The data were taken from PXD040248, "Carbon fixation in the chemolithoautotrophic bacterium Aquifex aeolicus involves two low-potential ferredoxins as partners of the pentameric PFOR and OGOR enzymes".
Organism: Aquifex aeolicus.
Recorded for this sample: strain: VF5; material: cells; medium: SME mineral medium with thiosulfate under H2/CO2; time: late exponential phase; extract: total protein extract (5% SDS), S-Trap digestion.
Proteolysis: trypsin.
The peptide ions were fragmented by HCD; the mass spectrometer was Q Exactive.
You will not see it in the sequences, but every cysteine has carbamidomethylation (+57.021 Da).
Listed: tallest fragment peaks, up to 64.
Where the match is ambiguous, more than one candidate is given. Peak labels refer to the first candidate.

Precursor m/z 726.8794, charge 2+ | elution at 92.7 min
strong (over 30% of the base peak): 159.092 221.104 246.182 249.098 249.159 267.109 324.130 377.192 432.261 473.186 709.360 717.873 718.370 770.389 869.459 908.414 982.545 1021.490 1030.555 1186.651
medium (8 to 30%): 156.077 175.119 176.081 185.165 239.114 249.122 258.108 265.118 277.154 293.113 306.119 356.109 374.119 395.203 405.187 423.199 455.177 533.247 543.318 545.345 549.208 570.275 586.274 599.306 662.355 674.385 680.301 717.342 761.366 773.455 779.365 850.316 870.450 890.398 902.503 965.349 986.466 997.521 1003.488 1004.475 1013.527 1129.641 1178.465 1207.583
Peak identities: 159.09 -> immonium W | 239.11 -> a2 | 246.18 -> y2 | 249.10 -> b2-H2O | 258.11 -> internal QE | 267.11 -> b2 | 306.12 -> b3-H2O | 324.13 -> b3 | 395.20 -> a4 | 405.19 -> b4-H2O | 423.20 -> b4 | 432.26 -> y3 | 533.25 -> b5-H2O | 545.35 -> y4 | 662.36 -> y11 2+ | 674.39 -> y5 | 680.30 -> b6 | 717.87 -> p-H2O 2+ | 718.37 -> p-NH3 2+ | 761.37 -> b7-H2O | 773.46 -> y6 | 779.37 -> b7 | 890.40 -> b8-H2O | 902.50 -> y7 | 908.41 -> b8 | 1003.49 -> b9-H2O | 1004.48 -> b9-NH3 | 1013.53 -> y8-NH3 | 1021.49 -> b9 | 1030.56 -> y8 | 1129.64 -> y9 | 1186.65 -> y10 | 1207.58 -> b10
First choice: EHGVQEVEIWVK 99%
Calculated monoisotopic mass: 1451.7409 Da; Precursor mass error: +2.3 ppm; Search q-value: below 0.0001; Protein match: Small ribosomal subunit protein uS11 (rpsK, O66485); Observed mass: 1451.744 Da